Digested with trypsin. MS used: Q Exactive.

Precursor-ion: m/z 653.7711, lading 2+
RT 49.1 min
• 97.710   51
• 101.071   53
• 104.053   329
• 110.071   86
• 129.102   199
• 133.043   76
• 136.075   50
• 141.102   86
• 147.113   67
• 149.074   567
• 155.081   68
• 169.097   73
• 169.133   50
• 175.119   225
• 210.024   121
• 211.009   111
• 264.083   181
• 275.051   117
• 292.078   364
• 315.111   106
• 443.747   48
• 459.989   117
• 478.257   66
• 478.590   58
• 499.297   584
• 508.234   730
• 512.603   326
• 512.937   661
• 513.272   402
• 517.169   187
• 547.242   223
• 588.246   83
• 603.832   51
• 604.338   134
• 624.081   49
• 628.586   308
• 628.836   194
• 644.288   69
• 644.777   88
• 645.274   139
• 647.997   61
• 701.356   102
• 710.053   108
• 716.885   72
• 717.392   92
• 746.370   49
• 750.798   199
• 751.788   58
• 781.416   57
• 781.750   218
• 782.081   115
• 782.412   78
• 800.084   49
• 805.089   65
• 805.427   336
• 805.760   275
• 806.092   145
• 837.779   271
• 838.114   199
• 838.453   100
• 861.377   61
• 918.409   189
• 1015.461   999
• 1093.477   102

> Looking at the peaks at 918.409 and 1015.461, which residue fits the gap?
They sit 97.052 apart, and that matches proline (P) (residue mass 97.053).

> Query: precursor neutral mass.
The expression (m/z − 1.00728) × 2 evaluates to 1305.528 Da.

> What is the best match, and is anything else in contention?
{"MC[+57.0215]PGC[+57.0215]SDPVQR": "99%"}

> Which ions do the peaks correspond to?
imm. Q at 101.071, imm. M at 104.053, imm. C(cam) at 133.043, y1 at 175.119, a2 at 264.083, b2 at 292.078, internal C[+57.0215]PG at 315.111, y4 at 499.297, y9(2+) at 508.234, internal PGC[+57.0215]SD at 517.169, y10(2+) at 588.246, y6 at 701.356, y8 at 918.409, y9 at 1015.461

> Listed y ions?
y1, y4, y6, y8, y9 and y10.

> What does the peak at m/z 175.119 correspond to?
The identity of the m/z 175.119 peak is y1: the last residue (R), charge 1+.